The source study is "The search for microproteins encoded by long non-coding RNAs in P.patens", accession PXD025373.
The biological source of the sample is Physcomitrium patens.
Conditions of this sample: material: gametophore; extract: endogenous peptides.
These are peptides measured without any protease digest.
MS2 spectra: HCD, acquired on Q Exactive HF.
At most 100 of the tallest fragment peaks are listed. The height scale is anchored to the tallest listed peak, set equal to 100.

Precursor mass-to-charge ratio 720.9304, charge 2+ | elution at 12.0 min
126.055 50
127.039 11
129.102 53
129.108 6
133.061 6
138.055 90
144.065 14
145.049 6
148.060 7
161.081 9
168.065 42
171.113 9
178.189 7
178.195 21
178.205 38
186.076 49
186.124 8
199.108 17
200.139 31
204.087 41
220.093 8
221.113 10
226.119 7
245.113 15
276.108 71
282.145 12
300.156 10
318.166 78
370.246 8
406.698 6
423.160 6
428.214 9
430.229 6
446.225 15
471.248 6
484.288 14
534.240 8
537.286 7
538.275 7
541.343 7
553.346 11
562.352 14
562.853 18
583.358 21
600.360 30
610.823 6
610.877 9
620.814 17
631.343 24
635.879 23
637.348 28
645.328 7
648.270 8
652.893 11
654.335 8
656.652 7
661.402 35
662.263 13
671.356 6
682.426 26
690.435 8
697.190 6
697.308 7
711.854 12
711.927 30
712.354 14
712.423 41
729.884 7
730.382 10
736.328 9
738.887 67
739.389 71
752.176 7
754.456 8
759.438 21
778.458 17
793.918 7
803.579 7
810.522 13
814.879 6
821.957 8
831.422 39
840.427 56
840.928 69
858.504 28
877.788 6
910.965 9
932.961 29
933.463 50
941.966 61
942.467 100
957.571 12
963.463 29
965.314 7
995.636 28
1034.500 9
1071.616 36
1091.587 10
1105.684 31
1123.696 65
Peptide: GLAKNVVKGKQPTT (almost certain)
Mods: none
Formula: C63H113N19O19
Calculated monoisotopic mass: 1439.8460 Da
Precursor error: +0.2 ppm
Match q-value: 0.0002
Assigned peaks:
171.11,b2
221.11,y2
300.16,y3-18
318.17,y3
370.25,b4
428.21,y4-18
446.23,y4
484.29,b5
553.35,b11-18^2
562.35,b11^2
562.85,b11^2 M+1
583.36,b6
600.36,y11^2
610.88,b12^2
631.34,y6
635.88,y12^2
652.89,b13-17^2
661.40,b13^2
682.43,b7
711.93,precursor-18^2
712.42,precursor-17^2
759.44,y7
810.52,b8
858.50,y8
957.57,y9
995.64,b10
1071.62,y10
1105.68,b11-18
1123.70,b11